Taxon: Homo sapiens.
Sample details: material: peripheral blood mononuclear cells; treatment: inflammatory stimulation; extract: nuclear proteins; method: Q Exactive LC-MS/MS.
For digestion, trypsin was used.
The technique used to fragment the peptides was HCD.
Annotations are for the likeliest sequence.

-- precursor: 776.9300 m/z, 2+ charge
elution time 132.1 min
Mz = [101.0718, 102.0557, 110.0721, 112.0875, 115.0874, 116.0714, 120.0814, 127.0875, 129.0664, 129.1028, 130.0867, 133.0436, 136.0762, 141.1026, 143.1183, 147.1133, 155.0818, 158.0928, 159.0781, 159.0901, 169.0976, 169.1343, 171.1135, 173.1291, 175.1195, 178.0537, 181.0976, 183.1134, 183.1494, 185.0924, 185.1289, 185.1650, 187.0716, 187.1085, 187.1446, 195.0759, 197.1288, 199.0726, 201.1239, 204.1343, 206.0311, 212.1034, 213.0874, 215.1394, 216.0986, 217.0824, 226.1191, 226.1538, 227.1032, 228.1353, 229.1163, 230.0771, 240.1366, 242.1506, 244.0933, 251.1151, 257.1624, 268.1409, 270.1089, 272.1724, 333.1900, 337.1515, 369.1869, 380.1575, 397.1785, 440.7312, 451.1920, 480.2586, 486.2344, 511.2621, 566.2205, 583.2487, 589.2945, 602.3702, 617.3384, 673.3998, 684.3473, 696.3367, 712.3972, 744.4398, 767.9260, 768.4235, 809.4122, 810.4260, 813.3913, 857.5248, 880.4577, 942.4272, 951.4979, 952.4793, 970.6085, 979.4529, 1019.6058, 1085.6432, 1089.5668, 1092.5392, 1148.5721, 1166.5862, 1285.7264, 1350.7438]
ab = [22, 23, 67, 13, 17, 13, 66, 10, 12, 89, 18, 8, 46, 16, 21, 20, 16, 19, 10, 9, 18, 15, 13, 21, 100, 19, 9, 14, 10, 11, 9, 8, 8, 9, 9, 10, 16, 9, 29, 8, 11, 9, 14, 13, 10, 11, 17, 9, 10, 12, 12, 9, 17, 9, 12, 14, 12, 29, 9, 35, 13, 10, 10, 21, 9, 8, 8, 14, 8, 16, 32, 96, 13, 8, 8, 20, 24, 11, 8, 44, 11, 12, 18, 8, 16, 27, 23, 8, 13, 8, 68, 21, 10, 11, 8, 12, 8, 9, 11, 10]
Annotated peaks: 175.1195: y1 +R | 602.3702: y5 | 673.3998: y6 +A | 744.4398: y7 +A | 857.5248: y8 +L | 970.6085: y9 +L | 1085.6432: y10 +D | 1285.7264: y12 +EA | 268.1409: b2 +[-17.0265]-QR | 397.1785: b3 +E | 583.2487: b5 +AD | 696.3367: b6 +L | 809.4122: b7 +L | 880.4577: b8 +A | 440.7312: b8^2 | 951.4979: b9 +A | 1166.5862: b11 +QS | 158.0928: y1-NH3 | 257.1624: y2-NH3 | 712.3972: y13-H2O^2 | 251.1151: b2-NH3 | 380.1575: b3-NH3 | 451.1920: b4-NH3 | 566.2205: b5-NH3 | 1148.5721: b11-H2O | 369.1869: a3 | 767.9260: precursor-H2O^2 | 768.4235: precursor-NH3^2 | 101.0718: imm Q | 102.0557: imm E | 112.0875: imm R-NH3
Candidates:
#1 [-17.0265]-QREADLLAAQSLVR: 99%
PTMs: cyclisation to pyroglutamate on the N-terminus
Calculated monoisotopic mass: 1551.8369 Da
Species: Homo sapiens
Observed mass: 1551.845 Da
Order not fixed by the main ion series: Q1-R2, Q10-S11, L12-V13